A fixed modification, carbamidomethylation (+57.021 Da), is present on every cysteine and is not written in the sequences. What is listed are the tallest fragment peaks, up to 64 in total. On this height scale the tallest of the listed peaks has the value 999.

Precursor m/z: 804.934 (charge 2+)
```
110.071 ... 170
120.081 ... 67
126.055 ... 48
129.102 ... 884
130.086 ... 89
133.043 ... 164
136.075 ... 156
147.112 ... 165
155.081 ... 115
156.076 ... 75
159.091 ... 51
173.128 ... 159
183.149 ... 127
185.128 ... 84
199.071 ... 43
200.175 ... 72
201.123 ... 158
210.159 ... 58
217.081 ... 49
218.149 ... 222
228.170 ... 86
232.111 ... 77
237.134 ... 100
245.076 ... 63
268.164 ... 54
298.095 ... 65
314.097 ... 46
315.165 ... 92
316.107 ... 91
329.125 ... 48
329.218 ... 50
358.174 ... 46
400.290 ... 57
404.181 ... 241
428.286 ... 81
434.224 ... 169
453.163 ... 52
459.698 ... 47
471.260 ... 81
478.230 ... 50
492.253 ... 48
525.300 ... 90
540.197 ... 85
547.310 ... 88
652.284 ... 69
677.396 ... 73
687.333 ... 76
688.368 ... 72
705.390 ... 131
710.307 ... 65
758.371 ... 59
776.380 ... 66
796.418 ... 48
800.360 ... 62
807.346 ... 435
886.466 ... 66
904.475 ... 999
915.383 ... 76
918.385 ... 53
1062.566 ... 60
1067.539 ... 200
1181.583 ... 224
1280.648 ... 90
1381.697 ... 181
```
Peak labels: [(147.112, "y1"), (218.149, "y2"), (434.224, "y4"), (547.310, "y5"), (904.475, "y8"), (1067.539, "y9"), (1181.583, "y10"), (1280.648, "y11"), (1381.697, "y12"), (228.170, "b2"), (329.218, "b3"), (428.286, "b4"), (705.390, "b6"), (1062.566, "b9"), (129.102, "y1-H2O"), (130.086, "y1-NH3"), (201.123, "y2-NH3"), (886.466, "y8-H2O"), (210.159, "b2-H2O"), (525.300, "b5-NH3"), (688.368, "b6-NH3"), (200.175, "a2"), (400.290, "a4"), (677.396, "a6"), (796.418, "precursor-NH3²⁺"), (199.071, "int(SE-H2O)"), (217.081, "int(SE)"), (315.165, "int(TVN)"), (358.174, "int(YPP)"), (471.260, "int(PPYI)"), (478.230, "int(TVNY)"), (687.333, "int(PPYISE)"), (136.075, "Imm-Y")]
Sequence: KVTVNYPPYISEAK
Probability: 0.99
Molecular formula: C75H117N17O22 | Theoretical neutral mass: 1607.8559 Da | Intensity explained: 63% | Bond coverage: 9 of 13 | Source protein: Neurotrimin (NTM, Q9P121) | Protein positions: 216-229 | Organism: Homo sapiens | Precursor neutral mass: 1607.853 Da | Order not shown by the fragments: K1-V2, P7-Y9, S11-E12

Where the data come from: Species of origin: Homo sapiens. The sample: material: urine; clinical group: healthy; extract: protein fraction (ultrafiltration retentate, digested); fraction: fraction 6; method: LC-MS/MS, Q Exactive. These are HCD spectra.